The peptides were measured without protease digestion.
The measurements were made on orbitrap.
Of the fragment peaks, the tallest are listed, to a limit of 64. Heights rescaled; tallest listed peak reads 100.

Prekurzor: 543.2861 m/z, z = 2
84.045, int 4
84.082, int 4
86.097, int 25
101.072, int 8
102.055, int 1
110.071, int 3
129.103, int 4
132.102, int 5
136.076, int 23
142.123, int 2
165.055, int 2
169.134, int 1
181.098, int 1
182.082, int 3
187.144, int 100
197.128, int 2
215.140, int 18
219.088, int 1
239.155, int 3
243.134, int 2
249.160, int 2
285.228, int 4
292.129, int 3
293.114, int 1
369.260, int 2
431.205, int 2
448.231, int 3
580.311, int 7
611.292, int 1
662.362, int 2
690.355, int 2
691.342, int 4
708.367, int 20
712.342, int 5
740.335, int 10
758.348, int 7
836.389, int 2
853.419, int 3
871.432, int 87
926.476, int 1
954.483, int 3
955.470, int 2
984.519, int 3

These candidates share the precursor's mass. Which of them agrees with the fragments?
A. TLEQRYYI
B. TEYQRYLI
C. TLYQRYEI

Option C: TLYQRYEI. b and y ion matches: 5 for A, 3 for B and 7 for C.

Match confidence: 99%
Fragment annotation: 84.045: E-H2O immonium; 86.097: L/I immonium; 101.072: Q immonium; 102.055: E immonium; 132.102: y1; 136.076: Y immonium; 187.144: a2; 197.128: b2-H2O; 215.140: b2; 243.134: y2-H2O; 292.129: internal YQ; 293.114: internal YE; 448.231: internal YQR; 580.311: y4; 611.292: internal YQRY; 662.362: b5; 690.355: y5-H2O; 691.342: y5-NH3; 708.367: y5; 853.419: y6-H2O; 871.432: y6; 984.519: y7